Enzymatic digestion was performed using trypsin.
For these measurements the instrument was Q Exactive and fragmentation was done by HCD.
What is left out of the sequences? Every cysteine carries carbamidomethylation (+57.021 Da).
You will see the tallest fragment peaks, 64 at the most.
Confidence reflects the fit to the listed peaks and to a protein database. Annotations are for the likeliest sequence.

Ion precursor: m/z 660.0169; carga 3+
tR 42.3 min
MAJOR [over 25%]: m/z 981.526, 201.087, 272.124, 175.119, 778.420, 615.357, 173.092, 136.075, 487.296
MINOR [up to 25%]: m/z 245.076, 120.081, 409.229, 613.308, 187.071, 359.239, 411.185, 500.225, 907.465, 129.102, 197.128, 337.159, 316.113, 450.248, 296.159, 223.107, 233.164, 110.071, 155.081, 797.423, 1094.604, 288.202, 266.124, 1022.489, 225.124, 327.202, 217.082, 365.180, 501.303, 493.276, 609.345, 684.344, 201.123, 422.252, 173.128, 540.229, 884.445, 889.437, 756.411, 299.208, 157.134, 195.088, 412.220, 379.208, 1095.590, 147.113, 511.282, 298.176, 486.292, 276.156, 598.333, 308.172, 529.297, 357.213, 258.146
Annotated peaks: 175.119 y1; 409.229 y3; 609.345 y5; 756.411 y6; 981.526 y9; 1094.604 y10; 797.423 y15++; 201.087 b2; 272.124 b3; 173.092 a2; 155.081 internal PG; 173.128 internal SL-CO; 195.088 internal GH; 201.123 internal SL; 266.124 internal AGH; 298.176 internal SLP; 308.172 internal GHI; 337.159 internal AAGH; 379.208 internal AGHI; 110.071 H immonium; 120.081 F immonium; 136.075 Y immonium
Likeliest peptide: AEALYAAGHIPGAFSLPHR
Est. probability: 99%
PTMs: none; Error: +3.4 ppm; Matched intensity: 49%; Bonds covered: 9 of 18; Precursor neutral mass: 1977.029 Da; Residues the ladder does not order: A1-E2, Y5-H9, P11-A13, S15-L16, P17-H18